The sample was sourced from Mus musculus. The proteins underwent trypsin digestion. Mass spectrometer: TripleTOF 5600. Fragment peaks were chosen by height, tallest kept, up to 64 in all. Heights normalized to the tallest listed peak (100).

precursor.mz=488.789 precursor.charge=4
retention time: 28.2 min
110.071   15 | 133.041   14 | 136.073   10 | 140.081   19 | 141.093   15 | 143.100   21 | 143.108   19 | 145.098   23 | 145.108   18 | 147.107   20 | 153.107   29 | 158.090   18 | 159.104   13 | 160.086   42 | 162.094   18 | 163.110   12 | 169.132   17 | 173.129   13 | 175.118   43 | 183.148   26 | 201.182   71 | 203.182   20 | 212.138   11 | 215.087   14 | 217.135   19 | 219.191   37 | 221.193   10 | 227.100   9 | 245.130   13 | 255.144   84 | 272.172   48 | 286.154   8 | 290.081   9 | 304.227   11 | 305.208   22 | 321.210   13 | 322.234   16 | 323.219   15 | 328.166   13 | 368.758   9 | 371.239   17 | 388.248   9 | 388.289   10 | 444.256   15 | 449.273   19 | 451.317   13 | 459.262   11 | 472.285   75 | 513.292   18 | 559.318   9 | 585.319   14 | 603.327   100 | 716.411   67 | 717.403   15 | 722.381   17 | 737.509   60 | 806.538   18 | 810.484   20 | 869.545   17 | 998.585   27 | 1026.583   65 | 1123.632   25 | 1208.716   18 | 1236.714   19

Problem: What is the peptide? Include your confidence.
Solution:
- [iTRAQ8plex]-K[iTRAQ8plex]C[Carbamidomethyl]EPIIMTVPR	0.99

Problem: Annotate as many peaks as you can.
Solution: imm(C(cam)) (133.041) | y1-NH3 (158.090) | y1 (175.118) | internal IM-CO (217.135) | internal EP (227.100) | internal IM (245.130) | y2-NH3 (255.144) | y2 (272.172) | internal C[Carbamidomethyl]E (290.081) | y3 (371.239) | b2(2+) (449.273) | internal IIMT (459.262) | y4 (472.285) | y5-H2O (585.319) | y5 (603.327) | y6 (716.411) | b1 (737.509) | a2 (869.545) | a3 (998.585) | b3 (1026.583) | b4 (1123.632) | a5 (1208.716) | b5 (1236.714)

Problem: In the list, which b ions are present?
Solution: b1, b2, b3, b4 and b5.

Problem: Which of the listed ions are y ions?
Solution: y1, y2, y3, y4, y5 and y6.

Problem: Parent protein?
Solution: Coronin-1C (Coro1c, Q9WUM4), residues 342 to 352; number of other genes with the same peptide: 1.